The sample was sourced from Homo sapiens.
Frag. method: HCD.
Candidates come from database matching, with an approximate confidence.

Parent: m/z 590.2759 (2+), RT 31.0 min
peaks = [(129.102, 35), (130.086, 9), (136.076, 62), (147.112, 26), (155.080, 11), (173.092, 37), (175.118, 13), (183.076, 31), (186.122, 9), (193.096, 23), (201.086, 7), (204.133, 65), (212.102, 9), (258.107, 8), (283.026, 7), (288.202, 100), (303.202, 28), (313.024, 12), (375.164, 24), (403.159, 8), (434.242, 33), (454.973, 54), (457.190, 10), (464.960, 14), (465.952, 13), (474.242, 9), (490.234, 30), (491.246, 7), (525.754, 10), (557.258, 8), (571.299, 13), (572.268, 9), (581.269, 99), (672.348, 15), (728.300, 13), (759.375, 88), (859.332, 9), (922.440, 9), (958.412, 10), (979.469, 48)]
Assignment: EAGYSTHMVGK
How sure: 0.99
Modifications: none
From protein: Arylsulfatase I (ARSI, Q5FYB1)
Protein positions: 137-147
Organism: Homo sapiens
Neutral mass: 1178.537 Da
Labelled peaks: 129.102 is y1-H2O, 130.086 is y1-NH3, 136.076 is Y immonium, 147.112 is y1, 173.092 is a2, 183.076 is b2-H2O, 186.122 is y2-H2O, 201.086 is b2, 204.133 is y2, 258.107 is b3, 303.202 is y3, 403.159 is b4-H2O, 434.242 is y4, 490.234 is y9(2+), 525.754 is y10(2+), 571.299 is y5, 581.269 is p-H2O(2+), 672.348 is y6, 728.300 is b7-H2O, 759.375 is y7, 859.332 is b8-H2O, 922.440 is y8, 958.412 is b9-H2O, 979.469 is y9